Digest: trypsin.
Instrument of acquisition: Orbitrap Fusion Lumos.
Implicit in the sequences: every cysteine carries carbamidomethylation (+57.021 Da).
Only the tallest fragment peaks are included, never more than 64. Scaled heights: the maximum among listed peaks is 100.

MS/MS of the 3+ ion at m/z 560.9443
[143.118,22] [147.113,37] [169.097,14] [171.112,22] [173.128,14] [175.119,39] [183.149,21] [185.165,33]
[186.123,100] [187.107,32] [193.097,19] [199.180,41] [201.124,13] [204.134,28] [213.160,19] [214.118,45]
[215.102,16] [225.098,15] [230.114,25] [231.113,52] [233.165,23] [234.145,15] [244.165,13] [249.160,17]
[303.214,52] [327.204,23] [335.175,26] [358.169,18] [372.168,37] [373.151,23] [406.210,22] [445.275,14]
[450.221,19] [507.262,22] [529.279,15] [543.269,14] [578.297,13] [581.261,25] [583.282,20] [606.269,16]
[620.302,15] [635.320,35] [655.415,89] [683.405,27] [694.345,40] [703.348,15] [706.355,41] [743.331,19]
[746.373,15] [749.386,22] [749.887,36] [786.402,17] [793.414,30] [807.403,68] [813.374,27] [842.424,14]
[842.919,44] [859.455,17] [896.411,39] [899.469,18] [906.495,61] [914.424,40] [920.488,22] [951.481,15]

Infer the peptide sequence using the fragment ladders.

The 3+ precursor ion, m/z 560.9443, has neutral mass 1679.811 Da.

From the C-terminus, the y series, with water plus one proton (19.018) as its origin:
y1 147.113: +128.095 = K
y2 204.134: +57.021 = G
y3 335.175: +131.041 = M
y4 406.210: +71.035 = A
y5 507.262: +101.052 = T
y6 578.297: +71.035 = A
y7 635.320: +57.023 = G
y8 706.355: +71.035 = A
y9 807.403: +101.048 = T
y10 920.488: +113.085 = L/I
Interval from the last y ion to the full peptide (MH+): 760.33 = an unread stretch

Partial sequence: [760.33 Da]LTAGATAMGK. Any L could be I.

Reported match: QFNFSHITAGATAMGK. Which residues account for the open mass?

Gap 760.33 -> QFNFSH (760.329)
The peptide's calculated mass is 1679.809 Da.

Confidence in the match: high, 99%
Peaks accounted for: 147.113 = y1, 186.123 = y2-H2O, 187.107 = y2-NH3, 204.134 = y2, 230.114 = internal TAG, 335.175 = y3, 372.168 = b3-H2O, 373.151 = b3-NH3, 406.210 = y4, 507.262 = y5, 529.279 = y11 2+, 578.297 = y6, 606.269 = b5-H2O, 635.320 = y7, 694.345 = y14-H2O 2+, 703.348 = y14 2+, 706.355 = y8, 743.331 = b6-H2O, 807.403 = y9, 920.488 = y10